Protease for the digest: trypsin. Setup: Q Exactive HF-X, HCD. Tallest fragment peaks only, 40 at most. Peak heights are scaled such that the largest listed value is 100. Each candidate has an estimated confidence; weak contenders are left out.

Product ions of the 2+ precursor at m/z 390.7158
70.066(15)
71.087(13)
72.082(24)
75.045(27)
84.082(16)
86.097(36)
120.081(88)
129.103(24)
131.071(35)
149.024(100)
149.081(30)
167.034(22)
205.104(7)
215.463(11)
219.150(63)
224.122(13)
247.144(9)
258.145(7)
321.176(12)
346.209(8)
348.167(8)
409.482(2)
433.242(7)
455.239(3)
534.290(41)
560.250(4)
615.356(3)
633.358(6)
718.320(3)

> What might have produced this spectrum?
FVTSAQK, probability 0.99

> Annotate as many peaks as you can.
72.082 Imm-V, 84.082 Imm-K-NH3, 120.081 Imm-F, 129.103 y1-H2O, 219.150 a2, 247.144 b2, 258.145 y2-NH3, 346.209 y3, 433.242 y4, 534.290 y5, 633.358 y6